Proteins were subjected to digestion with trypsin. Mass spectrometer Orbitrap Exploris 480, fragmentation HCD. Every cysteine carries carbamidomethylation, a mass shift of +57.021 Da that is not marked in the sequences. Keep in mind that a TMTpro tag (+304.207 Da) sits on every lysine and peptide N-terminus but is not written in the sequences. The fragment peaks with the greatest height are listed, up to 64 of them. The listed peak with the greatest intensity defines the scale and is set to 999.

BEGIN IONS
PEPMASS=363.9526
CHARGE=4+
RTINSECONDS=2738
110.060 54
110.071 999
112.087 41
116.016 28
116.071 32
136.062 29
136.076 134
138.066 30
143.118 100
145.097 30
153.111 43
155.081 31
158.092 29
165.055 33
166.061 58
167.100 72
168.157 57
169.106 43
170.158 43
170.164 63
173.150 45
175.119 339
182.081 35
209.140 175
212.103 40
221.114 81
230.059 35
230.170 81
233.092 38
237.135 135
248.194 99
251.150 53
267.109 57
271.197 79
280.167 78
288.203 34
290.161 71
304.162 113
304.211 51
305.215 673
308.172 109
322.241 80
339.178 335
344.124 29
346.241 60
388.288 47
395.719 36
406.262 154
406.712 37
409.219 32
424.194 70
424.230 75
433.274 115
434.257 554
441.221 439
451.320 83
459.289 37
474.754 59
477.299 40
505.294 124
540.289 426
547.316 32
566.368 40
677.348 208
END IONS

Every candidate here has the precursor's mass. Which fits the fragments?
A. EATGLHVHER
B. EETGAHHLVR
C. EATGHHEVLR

EATGLHVHER, labeled A. Matched fragment ions of the b and y series: 12 for A, 2 for B and 7 for C.

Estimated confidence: 0.99
Fragment ions:
110.071: imm. H
305.215: tag ion
434.257: b1
441.221: y3
540.289: y4
175.119: y1
339.178: y5²⁺
677.348: y5
209.140: int. HV-CO
406.262: a1
237.135: int. HV
505.294: b2
304.162: y2
308.172: int. GLH
221.114: y3²⁺
424.230: y7²⁺
424.194: y3-NH3
474.754: y8²⁺
267.109: int. HE
251.150: int. LH
112.087: imm. R-NH3
477.299: a2
395.719: y6²⁺
409.219: int. TGLH
158.092: y1-NH3